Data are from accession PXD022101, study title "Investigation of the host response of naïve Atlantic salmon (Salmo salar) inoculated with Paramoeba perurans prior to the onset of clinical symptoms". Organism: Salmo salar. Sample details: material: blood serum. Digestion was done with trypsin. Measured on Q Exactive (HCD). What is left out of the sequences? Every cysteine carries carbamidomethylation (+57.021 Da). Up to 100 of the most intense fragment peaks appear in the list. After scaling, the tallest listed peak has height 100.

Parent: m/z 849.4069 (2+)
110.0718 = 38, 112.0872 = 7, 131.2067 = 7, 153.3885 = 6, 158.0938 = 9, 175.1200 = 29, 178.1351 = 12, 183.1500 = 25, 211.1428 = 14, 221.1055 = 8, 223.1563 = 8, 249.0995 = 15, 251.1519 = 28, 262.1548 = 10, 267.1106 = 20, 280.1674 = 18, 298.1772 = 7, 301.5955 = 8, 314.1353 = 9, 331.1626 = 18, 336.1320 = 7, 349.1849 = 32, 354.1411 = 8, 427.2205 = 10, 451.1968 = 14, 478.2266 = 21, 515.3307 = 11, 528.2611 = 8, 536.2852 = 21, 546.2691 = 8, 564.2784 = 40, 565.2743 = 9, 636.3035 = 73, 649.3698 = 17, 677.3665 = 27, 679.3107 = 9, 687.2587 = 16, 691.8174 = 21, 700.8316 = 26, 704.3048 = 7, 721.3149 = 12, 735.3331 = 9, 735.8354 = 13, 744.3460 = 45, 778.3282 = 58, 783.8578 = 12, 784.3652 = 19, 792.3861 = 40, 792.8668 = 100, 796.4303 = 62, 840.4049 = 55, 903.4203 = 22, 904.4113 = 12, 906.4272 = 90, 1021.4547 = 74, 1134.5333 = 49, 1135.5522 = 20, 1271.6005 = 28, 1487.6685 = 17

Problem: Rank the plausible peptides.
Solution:
- LPSEHLDKGNEESSR (confident)

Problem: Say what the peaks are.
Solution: 110.0718 -> imm H, 112.0872 -> imm R-17, 158.0938 -> y1-17, 175.1200 -> y1, 183.1500 -> a2, 211.1428 -> b2, 223.1563 -> int HL-28, 249.0995 -> int EH-18, 251.1519 -> int HL, 262.1548 -> y2, 267.1106 -> int EH, 280.1674 -> b3-18, 298.1772 -> b3, 314.1353 -> int PSE, 336.1320 -> int SEH-18, 349.1849 -> y3, 354.1411 -> int SEH, 427.2205 -> b4, 451.1968 -> int PSEH, 478.2266 -> y4, 536.2852 -> a5, 546.2691 -> b10^2, 564.2784 -> b5, 636.3035 -> y11^2, 649.3698 -> a6, 677.3665 -> b6, 679.3107 -> int PSEHLD, 691.8174 -> y12-18^2, 700.8316 -> y12^2, 721.3149 -> y6, 735.3331 -> y13-18^2, 735.8354 -> y13-17^2, 744.3460 -> y13^2, 778.3282 -> y7, 783.8578 -> y14-18^2, 784.3652 -> y14-17^2, 792.3861 -> b7, 792.8668 -> y14^2, 840.4049 -> parent-18^2, 906.4272 -> y8, 1021.4547 -> y9, 1134.5333 -> y10, 1271.6005 -> y11, 1487.6685 -> y13

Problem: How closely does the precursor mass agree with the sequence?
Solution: The error is -1.4 ppm relative to the theoretical m/z of 849.4081.